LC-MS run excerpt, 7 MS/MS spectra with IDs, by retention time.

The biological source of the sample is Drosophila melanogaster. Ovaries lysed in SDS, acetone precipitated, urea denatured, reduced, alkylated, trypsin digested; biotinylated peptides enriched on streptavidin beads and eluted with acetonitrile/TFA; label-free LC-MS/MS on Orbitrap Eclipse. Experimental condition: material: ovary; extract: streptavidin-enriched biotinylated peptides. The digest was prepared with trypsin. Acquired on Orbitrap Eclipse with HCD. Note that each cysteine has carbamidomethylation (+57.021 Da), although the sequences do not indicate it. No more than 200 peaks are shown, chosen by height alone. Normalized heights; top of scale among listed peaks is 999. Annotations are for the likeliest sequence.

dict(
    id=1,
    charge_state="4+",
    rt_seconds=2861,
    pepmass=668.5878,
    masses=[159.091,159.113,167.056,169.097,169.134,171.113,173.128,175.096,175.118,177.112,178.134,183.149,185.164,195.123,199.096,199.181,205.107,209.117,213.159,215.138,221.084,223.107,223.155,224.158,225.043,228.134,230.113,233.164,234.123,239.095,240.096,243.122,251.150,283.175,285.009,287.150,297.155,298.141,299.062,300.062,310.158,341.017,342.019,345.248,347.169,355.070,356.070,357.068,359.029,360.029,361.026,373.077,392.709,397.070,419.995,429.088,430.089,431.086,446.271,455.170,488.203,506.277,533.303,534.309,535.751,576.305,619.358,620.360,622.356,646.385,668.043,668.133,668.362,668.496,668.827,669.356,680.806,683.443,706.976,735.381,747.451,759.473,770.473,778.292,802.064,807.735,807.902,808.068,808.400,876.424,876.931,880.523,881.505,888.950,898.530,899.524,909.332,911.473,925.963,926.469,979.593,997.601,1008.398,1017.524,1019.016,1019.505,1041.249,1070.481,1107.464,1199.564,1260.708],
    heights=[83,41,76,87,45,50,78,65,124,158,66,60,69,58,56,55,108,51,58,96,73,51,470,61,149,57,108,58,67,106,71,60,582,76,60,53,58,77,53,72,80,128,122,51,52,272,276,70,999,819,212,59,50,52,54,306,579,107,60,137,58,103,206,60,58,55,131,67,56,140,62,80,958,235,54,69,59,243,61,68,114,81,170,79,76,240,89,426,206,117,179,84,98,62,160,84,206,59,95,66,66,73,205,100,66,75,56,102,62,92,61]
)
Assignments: [(175.12, "y1"), (223.16, "a2"), (224.16, "a2+i"), (251.15, "b2"), (506.28, "y4"), (619.36, "y5"), (620.36, "y5+i"), (747.45, "y6"), (807.74, "y22^3"), (807.90, "y14^2"), (808.07, "y22^3+i"), (808.40, "y22^3+2i"), (876.42, "y15^2"), (876.93, "y15^2+i"), (925.96, "y16^2"), (926.47, "y16^2+i"), (1019.02, "y18^2")]
Candidate: HLPAESSVVHSYAACSVEKILSMR (90%)
Monoisotopic mass: 2670.3258 Da | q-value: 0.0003 | Protein's organism: Drosophila melanogaster

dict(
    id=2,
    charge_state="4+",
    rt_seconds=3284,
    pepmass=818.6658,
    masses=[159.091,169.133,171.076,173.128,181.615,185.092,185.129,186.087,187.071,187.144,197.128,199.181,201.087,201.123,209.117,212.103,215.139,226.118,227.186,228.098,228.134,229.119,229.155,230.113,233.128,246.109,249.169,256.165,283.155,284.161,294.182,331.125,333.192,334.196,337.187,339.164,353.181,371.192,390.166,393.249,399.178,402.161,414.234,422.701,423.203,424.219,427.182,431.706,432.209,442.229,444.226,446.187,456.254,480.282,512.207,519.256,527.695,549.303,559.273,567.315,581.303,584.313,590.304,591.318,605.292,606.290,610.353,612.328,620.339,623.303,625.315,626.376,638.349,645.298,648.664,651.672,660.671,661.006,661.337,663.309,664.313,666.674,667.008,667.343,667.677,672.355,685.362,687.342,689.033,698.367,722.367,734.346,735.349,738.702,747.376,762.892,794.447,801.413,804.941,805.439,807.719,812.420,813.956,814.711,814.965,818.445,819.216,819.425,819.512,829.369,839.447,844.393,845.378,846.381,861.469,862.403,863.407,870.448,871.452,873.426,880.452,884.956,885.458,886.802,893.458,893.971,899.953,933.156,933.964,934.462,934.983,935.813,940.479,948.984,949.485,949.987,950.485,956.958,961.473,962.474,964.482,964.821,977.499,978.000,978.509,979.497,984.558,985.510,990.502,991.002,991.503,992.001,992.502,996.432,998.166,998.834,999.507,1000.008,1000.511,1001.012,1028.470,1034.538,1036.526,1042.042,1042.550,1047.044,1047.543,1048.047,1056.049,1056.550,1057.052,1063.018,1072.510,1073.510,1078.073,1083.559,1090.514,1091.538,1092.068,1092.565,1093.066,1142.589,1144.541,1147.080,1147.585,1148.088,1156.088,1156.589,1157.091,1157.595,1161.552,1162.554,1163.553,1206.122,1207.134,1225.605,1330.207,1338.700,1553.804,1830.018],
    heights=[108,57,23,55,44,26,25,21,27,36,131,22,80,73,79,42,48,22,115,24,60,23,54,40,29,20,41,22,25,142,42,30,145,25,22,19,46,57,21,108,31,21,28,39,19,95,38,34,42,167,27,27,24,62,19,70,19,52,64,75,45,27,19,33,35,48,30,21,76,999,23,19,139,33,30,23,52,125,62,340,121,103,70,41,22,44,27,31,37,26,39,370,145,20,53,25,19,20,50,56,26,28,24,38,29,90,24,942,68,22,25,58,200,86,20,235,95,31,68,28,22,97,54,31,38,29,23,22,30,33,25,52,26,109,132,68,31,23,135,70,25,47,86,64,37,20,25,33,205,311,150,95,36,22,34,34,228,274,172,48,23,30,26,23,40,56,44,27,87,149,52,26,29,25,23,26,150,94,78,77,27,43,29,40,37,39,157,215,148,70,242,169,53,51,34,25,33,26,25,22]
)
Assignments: [(159.09, "imm. W"), (173.13, "a2"), (185.13, "internal-AL"), (187.07, "internal-GE"), (187.14, "internal-TI-CO"), (197.13, "internal-TI-H2O"), (201.09, "internal-AE"), (201.12, "b2"), (212.10, "internal-TQ-H2O"), (215.14, "internal-TI"), (228.13, "internal-VQ"), (229.12, "internal-EV"), (230.11, "internal-TQ"), (284.16, "b3-H2O"), (331.13, "internal-GSGE"), (333.19, "y2"), (334.20, "y2+i"), (353.18, "internal-QEI-H2O"), (371.19, "internal-QEI"), (414.23, "internal-QTIA"), (422.70, "y8-H2O^2"), (423.20, "y8-H2O^2+i"), (431.71, "y8^2"), (444.23, "y3-H2O"), (446.19, "internal-STQE"), (519.26, "y4"), (559.27, "b5"), (590.30, "b15^3"), (606.29, "y5"), (645.30, "y6-H2O"), (663.31, "y6"), (664.31, "y6+i"), (666.67, "b17^3"), (667.01, "b17^3+i"), (667.34, "b17^3+2i"), (667.68, "b17^3+3i"), (672.36, "b6"), (734.35, "y7"), (735.35, "y7+i"), (804.94, "b14^2"), (805.44, "b14^2+i"), (844.39, "y8-H2O"), (845.38, "y8-NH3"), (846.38, "y8-NH3+i"), (862.40, "y8"), (863.41, "y8+i"), (870.45, "b23^3"), (884.96, "b15^2"), (885.46, "b15^2+i"), (940.48, "b16-NH3^2"), (948.98, "b16^2"), (949.49, "b16^2+i"), (949.99, "b16^2+2i"), (950.49, "b16^2+3i"), (961.47, "y9"), (962.47, "y9+i"), (990.50, "b17-H2O^2"), (991.00, "b17-NH3^2"), (991.50, "b17-NH3^2+i"), (992.00, "b17-NH3^2+2i"), (992.50, "b17-NH3^2+3i"), (999.51, "b17^2"), (1000.01, "b17^2+i"), (1000.51, "b17^2+2i"), (1001.01, "b17^2+3i"), (1047.04, "b18-H2O^2"), (1047.54, "b18-H2O^2+i"), (1048.05, "b18-H2O^2+2i"), (1056.05, "b18^2"), (1056.55, "b18^2+i"), (1057.05, "b18^2+2i"), (1063.02, "y19^2"), (1072.51, "y10-H2O"), (1073.51, "y10-H2O+i"), (1090.51, "y10"), (1144.54, "y20^2"), (1147.08, "b20-H2O^2"), (1147.59, "b20-H2O^2+i"), (1148.09, "b20-H2O^2+2i"), (1156.09, "b20^2"), (1156.59, "b20^2+i"), (1157.09, "b20^2+2i"), (1157.60, "b20^2+3i"), (1161.55, "y11"), (1162.55, "y11+i"), (1163.55, "y11+2i")]
Candidate: LSTQEIKALYRASFCQTIAEVQAGSGEWK (99%)
Monoisotopic mass: 3270.6343 Da | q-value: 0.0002 | Protein's organism: Drosophila melanogaster

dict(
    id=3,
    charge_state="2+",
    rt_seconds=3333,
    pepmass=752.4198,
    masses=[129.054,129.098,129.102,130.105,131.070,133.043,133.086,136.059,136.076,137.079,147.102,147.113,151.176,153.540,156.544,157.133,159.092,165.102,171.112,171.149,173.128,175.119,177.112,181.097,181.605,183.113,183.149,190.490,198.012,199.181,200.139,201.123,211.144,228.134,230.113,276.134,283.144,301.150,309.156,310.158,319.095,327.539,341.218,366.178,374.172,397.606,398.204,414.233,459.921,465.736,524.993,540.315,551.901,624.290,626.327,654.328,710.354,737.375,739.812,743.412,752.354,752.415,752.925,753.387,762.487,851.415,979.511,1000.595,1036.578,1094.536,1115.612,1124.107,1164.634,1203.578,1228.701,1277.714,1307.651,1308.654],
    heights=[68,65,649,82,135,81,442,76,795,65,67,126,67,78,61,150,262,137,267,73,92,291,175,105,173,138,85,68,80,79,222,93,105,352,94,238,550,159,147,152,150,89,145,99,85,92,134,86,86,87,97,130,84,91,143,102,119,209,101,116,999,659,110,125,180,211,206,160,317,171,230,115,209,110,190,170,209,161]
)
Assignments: [(175.12, "y1"), (276.13, "b2"), (743.41, "prec-H2O^2"), (752.42, "prec^2"), (762.49, "y6"), (1000.60, "y8"), (1115.61, "y9"), (1228.70, "y10")]
Candidate: FQLDHTFTLIIR (90%)
Monoisotopic mass: 1502.8245 Da | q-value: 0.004 | Protein's organism: Drosophila melanogaster

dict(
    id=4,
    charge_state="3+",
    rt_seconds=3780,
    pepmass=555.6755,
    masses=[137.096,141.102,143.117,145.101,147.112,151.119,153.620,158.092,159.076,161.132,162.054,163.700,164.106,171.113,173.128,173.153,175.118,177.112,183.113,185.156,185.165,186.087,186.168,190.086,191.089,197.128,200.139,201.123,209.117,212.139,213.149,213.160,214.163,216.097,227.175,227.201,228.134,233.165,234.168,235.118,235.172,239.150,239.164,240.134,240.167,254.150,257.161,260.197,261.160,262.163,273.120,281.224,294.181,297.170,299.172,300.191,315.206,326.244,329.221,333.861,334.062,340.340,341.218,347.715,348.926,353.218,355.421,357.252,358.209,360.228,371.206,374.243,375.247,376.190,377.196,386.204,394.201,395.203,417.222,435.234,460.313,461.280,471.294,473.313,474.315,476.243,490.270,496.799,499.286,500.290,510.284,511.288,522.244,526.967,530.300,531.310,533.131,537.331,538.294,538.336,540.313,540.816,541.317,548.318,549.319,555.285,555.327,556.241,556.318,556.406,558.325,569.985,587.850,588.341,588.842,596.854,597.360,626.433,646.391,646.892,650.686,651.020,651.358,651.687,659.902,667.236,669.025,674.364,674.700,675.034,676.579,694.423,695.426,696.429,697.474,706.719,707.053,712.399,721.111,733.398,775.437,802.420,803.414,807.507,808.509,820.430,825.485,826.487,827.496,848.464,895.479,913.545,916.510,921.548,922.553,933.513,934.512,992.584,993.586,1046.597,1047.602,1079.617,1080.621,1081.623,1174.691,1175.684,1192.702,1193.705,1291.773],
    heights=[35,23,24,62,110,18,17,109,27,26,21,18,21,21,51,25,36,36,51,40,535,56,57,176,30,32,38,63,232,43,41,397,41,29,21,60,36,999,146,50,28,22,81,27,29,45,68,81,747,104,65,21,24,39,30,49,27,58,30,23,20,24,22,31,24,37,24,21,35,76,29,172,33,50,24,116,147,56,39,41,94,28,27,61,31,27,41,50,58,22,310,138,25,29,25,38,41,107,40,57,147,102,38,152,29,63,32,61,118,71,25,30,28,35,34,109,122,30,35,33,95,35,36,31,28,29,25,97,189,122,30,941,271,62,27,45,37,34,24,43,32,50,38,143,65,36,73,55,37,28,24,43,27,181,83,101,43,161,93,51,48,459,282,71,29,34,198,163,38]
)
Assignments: [(147.11, "y1"), (158.09, "internal-AN-CO"), (159.08, "internal-SA"), (173.13, "internal-LS-CO"), (183.11, "internal-LS-H2O"), (185.17, "internal-IV-CO"), (186.09, "internal-AN"), (186.17, "internal-IV-CO+i"), (200.14, "internal-NL-CO"), (201.12, "internal-LS"), (213.16, "internal-IV"), (214.16, "internal-IV+i"), (227.18, "internal-IL"), (228.13, "internal-NL"), (233.17, "a2"), (234.17, "a2+i"), (235.12, "internal-PH"), (235.17, "a2+2i"), (260.20, "y2"), (261.16, "b2"), (262.16, "b2+i"), (273.12, "internal-SAN"), (299.17, "internal-ANL"), (300.19, "internal-VLS"), (326.24, "internal-IVL"), (347.72, "y6^2"), (360.23, "internal-FIV"), (374.24, "b3"), (375.25, "b3+i"), (386.20, "internal-LSAN"), (435.23, "internal-LPHS"), (460.31, "y4"), (461.28, "y8^2"), (473.31, "b4"), (474.32, "b4+i"), (496.80, "y9^2"), (531.31, "y10-H2O^2"), (540.31, "y10^2"), (540.82, "y10^2+i"), (541.32, "y10^2+2i"), (548.32, "internal-PHSIL"), (549.32, "internal-PHSIL+i"), (587.85, "y11-H2O^2"), (588.34, "y11-NH3^2"), (588.84, "y11-NH3^2+i"), (596.85, "y11^2"), (597.36, "y11^2+i"), (646.39, "y12^2"), (646.89, "y12^2+i"), (694.42, "y6"), (695.43, "y6+i"), (696.43, "y6+2i"), (807.51, "y7"), (808.51, "y7+i"), (921.55, "y8"), (922.55, "y8+i"), (992.58, "y9"), (993.59, "y9+i"), (1079.62, "y10"), (1080.62, "y10+i"), (1081.62, "y10+2i"), (1174.69, "y11-H2O"), (1175.68, "y11-NH3"), (1192.70, "y11"), (1193.71, "y11+i"), (1291.77, "y12")]
Candidate: LFIVLSANLPHSILK (99%)
Monoisotopic mass: 1664.0025 Da | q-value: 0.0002 | Protein's organism: Drosophila melanogaster

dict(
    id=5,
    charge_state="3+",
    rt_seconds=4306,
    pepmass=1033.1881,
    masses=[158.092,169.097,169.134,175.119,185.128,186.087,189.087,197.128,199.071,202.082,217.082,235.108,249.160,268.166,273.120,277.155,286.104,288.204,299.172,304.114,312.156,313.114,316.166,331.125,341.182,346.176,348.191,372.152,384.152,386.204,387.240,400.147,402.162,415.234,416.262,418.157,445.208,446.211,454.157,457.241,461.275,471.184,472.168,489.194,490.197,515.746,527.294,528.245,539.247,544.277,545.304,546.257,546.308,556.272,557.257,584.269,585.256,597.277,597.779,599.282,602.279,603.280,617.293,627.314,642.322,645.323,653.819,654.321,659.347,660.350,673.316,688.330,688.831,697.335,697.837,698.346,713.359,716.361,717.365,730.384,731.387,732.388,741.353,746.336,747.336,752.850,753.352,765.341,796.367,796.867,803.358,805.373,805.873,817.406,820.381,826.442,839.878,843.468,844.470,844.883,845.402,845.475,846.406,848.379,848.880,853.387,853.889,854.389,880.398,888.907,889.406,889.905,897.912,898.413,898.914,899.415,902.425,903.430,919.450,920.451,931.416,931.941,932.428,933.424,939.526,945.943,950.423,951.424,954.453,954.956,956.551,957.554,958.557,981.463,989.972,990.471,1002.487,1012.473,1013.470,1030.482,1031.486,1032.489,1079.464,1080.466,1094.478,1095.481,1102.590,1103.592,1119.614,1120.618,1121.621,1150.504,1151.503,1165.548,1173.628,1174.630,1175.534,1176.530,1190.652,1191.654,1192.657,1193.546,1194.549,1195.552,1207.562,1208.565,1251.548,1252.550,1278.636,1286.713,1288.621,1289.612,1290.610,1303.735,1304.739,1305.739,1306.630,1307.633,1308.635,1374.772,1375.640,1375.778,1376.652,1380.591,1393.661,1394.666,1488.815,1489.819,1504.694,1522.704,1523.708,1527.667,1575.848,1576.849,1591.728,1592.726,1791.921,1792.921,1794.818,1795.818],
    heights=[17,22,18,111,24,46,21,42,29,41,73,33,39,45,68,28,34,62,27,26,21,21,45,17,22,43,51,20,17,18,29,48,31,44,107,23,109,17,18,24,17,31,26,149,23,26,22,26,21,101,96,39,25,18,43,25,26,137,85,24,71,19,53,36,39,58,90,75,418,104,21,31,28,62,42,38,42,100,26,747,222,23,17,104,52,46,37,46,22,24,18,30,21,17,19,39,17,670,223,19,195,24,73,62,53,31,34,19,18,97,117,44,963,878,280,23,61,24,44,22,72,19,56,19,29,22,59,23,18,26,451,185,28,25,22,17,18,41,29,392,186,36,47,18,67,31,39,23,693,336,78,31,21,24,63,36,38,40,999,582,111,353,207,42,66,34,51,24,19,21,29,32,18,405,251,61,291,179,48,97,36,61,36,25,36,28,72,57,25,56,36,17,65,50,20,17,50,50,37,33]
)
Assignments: [(158.09, "y1-NH3"), (169.10, "internal-PA"), (169.13, "a2"), (175.12, "y1"), (185.13, "internal-AI"), (186.09, "internal-GQ"), (189.09, "internal-SE-CO"), (197.13, "b2"), (199.07, "internal-SE-H2O"), (202.08, "internal-SN"), (217.08, "internal-SE"), (235.11, "internal-AY"), (249.16, "internal-YL-CO"), (268.17, "b3"), (273.12, "internal-SNA"), (277.16, "internal-YL"), (286.10, "internal-SES-H2O"), (288.20, "y2"), (299.17, "internal-NAI"), (304.11, "internal-SES"), (313.11, "internal-ESN-H2O"), (316.17, "internal-PAF"), (331.13, "internal-ESN"), (348.19, "internal-IAY"), (372.15, "internal-NEQ"), (386.20, "internal-SNAI"), (387.24, "a4"), (402.16, "internal-ESNA"), (415.23, "b4"), (416.26, "y3"), (418.16, "internal-SESN"), (445.21, "internal-PAFE"), (446.21, "internal-PAFE+i"), (461.28, "internal-IAYL"), (527.29, "y4-H2O"), (544.28, "b5"), (545.30, "y4"), (546.26, "internal-PAFET"), (546.31, "y4+i"), (617.29, "internal-PAFETA"), (627.31, "b6-H2O"), (642.32, "y5-NH3"), (645.32, "b6"), (659.35, "y5"), (660.35, "y5+i"), (713.36, "y6-NH3"), (716.36, "b7"), (717.37, "b7+i"), (730.38, "y6"), (731.39, "y6+i"), (732.39, "y6+2i"), (817.41, "a8"), (826.44, "y7-NH3"), (843.47, "y7"), (844.47, "y7+i"), (845.40, "b8"), (845.48, "y7+2i"), (846.41, "b8+i"), (902.43, "b9"), (903.43, "b9+i"), (939.53, "y8-NH3"), (956.55, "y8"), (957.55, "y8+i"), (958.56, "y8+2i"), (1002.49, "a10"), (1012.47, "b10-H2O"), (1013.47, "b10-H2O+i"), (1030.48, "b10"), (1031.49, "b10+i"), (1032.49, "b10+2i"), (1102.59, "y9-NH3"), (1103.59, "y9-NH3+i"), (1119.61, "y9"), (1120.62, "y9+i"), (1121.62, "y9+2i"), (1165.55, "a11"), (1173.63, "y10-NH3"), (1174.63, "y10-NH3+i"), (1175.53, "b11-H2O"), (1176.53, "b11-NH3"), (1190.65, "y10"), (1191.65, "y10+i"), (1192.66, "y10+2i"), (1193.55, "b11"), (1194.55, "b11+i"), (1195.55, "b11+2i"), (1278.64, "a12"), (1286.71, "y11-NH3"), (1288.62, "b12-H2O"), (1289.61, "b12-NH3"), (1290.61, "b12-NH3+i"), (1303.74, "y11"), (1304.74, "y11+i"), (1305.74, "y11+2i"), (1306.63, "b12"), (1307.63, "b12+i"), (1308.64, "b12+2i"), (1374.77, "y12"), (1375.64, "b13-H2O"), (1375.78, "y12+i"), (1376.65, "b13-H2O+i"), (1393.66, "b13"), (1394.67, "b13+i"), (1488.82, "y13"), (1489.82, "y13+i"), (1504.69, "b14-H2O"), (1522.70, "b14"), (1523.71, "b14+i"), (1575.85, "y14"), (1576.85, "y14+i"), (1591.73, "b15-H2O"), (1592.73, "b15-H2O+i"), (1791.92, "y16"), (1792.92, "y16+i"), (1794.82, "b17"), (1795.82, "b17+i")]
Candidate: VPAFETAEGQYLSESNAIAYLLANEQLR (90%); alternatively PVAFETAEGQYLSESNAIAYLLANEQLR (5%)
These differ by one swap of neighbours.
Monoisotopic mass: 3096.5404 Da | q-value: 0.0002 | Protein's organism: Drosophila melanogaster

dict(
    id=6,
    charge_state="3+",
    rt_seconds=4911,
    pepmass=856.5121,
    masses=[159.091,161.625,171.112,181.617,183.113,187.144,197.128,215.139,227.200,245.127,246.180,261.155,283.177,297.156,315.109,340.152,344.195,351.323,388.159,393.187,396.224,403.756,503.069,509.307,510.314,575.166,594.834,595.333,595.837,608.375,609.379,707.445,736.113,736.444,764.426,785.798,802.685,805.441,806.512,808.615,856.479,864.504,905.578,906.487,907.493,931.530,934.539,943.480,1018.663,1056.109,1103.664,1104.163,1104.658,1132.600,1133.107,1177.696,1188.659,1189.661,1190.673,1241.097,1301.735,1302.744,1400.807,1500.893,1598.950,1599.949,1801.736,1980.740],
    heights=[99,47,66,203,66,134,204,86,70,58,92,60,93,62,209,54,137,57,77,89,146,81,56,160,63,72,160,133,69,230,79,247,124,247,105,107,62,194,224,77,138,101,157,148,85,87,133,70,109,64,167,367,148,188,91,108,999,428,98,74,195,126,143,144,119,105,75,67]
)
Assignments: [(187.14, "a2"), (197.13, "b2-H2O"), (215.14, "b2"), (246.18, "y2"), (283.18, "internal-PGK"), (344.20, "b3-H2O"), (396.22, "internal-PGLQ"), (509.31, "internal-PGLQL"), (510.31, "internal-PGLQL+i"), (594.83, "y11^2"), (595.33, "y11^2+i"), (595.84, "y11^2+2i"), (608.38, "internal-PGLQLV"), (609.38, "internal-PGLQLV+i"), (736.11, "y21^3"), (736.44, "y21^3+i"), (805.44, "y7"), (906.49, "y8"), (907.49, "y8+i"), (1103.66, "y21^2"), (1104.16, "y21^2+i"), (1104.66, "y21^2+2i"), (1188.66, "y11"), (1189.66, "y11+i"), (1190.67, "y11+2i"), (1301.74, "y12"), (1302.74, "y12+i"), (1400.81, "y13"), (1598.95, "y15"), (1599.95, "y15+i")]
Candidate: ITFPGLQLVVVVLPGKTPVYAEVK (90%)
Monoisotopic mass: 2566.5138 Da | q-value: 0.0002 | Protein's organism: Drosophila melanogaster

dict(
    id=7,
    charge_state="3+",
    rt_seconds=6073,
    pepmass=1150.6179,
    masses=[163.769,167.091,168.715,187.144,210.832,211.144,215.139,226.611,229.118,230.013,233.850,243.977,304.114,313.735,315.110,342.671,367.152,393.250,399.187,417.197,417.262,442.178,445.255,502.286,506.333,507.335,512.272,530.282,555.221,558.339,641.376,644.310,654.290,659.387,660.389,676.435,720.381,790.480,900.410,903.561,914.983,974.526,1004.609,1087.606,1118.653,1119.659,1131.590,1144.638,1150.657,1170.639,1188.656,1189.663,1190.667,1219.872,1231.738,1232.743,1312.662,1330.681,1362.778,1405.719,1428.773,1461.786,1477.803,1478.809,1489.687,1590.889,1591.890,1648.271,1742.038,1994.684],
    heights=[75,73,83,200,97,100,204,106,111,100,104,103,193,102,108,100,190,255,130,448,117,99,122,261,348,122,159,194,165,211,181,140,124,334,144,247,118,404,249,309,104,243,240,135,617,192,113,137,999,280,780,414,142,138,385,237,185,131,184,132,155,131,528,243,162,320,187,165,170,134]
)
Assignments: [(187.14, "a2"), (211.14, "internal-LP"), (215.14, "b2"), (229.12, "internal-DL"), (304.11, "internal-TSD"), (393.25, "y3"), (399.19, "b4-H2O"), (417.20, "b4"), (445.26, "internal-PPIH"), (502.29, "a5"), (506.33, "y4"), (507.34, "y4+i"), (512.27, "b5-H2O"), (530.28, "b5"), (558.34, "internal-PPIHI"), (659.39, "internal-PPIHIT"), (660.39, "internal-PPIHIT+i"), (676.44, "y6"), (790.48, "y7"), (903.56, "y8"), (974.53, "b9"), (1004.61, "y9"), (1087.61, "b10"), (1118.65, "y10"), (1119.66, "y10+i"), (1131.59, "y21^2"), (1170.64, "b11-H2O"), (1188.66, "b11"), (1189.66, "b11+i"), (1190.67, "b11+2i"), (1231.74, "y11"), (1232.74, "y11+i"), (1330.68, "b25^2"), (1362.78, "y12"), (1477.80, "y13"), (1478.81, "y13+i"), (1590.89, "y14"), (1591.89, "y14+i")]
Candidate: LTSDLPPIHITPPSM[Oxidation]GSVLDMLNTINGILFVK (99%)
Monoisotopic mass: 3448.8350 Da | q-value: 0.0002 | Protein's organism: Drosophila melanogaster